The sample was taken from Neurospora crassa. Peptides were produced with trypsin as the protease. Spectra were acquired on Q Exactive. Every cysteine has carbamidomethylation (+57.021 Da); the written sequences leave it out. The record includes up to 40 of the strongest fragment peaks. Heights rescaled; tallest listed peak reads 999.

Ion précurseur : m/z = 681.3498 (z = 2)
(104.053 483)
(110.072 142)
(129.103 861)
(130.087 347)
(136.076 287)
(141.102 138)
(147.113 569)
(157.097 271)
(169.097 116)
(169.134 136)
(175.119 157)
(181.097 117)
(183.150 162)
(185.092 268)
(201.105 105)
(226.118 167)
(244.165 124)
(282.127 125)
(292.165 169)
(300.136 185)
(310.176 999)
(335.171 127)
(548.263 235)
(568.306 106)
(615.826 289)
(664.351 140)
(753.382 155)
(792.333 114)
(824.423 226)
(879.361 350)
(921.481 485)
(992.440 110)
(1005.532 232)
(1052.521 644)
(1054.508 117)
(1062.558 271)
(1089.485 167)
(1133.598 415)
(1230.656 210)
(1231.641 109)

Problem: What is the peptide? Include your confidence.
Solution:
1) MPAGPVRVEDYK [99%]

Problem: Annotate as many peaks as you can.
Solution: 147.113 = y1; 310.176 = y2; 1005.532 = y8; 1062.558 = y9; 1133.598 = y10; 1230.656 = y11; 615.826 = y11++; 300.136 = b3; 1052.521 = b10; 129.103 = y1-H2O; 130.087 = y1-NH3; 292.165 = y2-H2O; 282.127 = b3-H2O; 201.105 = a2; 141.102 = int PA-CO; 169.097 = int PA; 226.118 = int PAG; 104.053 = imm M; 136.076 = imm Y

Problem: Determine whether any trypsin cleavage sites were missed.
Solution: Number missed: 1, directly after R7.

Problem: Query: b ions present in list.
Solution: b3 and b10.

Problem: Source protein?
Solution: NADH-ubiquinone oxidoreductase 49 kDa subunit, mitochondrial (nuo-49, P22142), residues 366 to 377.

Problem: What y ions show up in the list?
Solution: y1, y2, y8, y9, y10 and y11.